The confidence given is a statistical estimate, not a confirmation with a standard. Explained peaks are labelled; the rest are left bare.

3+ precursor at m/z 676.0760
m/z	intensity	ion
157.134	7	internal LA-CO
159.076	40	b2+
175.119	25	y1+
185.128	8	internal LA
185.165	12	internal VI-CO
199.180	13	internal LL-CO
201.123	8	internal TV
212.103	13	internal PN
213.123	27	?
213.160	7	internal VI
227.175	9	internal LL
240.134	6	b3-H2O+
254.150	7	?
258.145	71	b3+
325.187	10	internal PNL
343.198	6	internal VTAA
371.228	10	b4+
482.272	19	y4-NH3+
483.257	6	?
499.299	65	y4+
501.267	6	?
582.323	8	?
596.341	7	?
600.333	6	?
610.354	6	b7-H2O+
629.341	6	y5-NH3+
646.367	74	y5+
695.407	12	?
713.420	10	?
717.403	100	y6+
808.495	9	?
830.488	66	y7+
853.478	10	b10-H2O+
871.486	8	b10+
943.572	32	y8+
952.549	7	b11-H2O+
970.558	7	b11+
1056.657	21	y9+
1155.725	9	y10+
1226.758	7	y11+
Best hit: SAVIGTVTAAVLLLAFPNLR
Probability: 99%
Modifications: none; Formula: C94H160N24O25; Error: +3.7 ppm; Intensity explained: 87%; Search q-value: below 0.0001; From protein: Serine endoprotease DegS (VSAL_I2668, B6ELY9); Protein positions: 8-27; Protein's organism: Aliivibrio salmonicida; Residues whose order the peaks leave open: S1-A2, G5-A9, P17-L19

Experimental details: The analysed material came from Aliivibrio salmonicida LFI1238. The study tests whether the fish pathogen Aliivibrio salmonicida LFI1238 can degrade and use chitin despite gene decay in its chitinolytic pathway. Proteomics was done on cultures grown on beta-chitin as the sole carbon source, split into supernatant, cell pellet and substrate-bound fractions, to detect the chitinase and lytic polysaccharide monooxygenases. The sample: strain: LFI1238; medium: minimal medium with 1% beta-chitin as sole carbon source; time: mid-exponential phase. Peptides were produced with trypsin as the protease. Mass spectrometer: Q Exactive. Fragmentation method: HCD.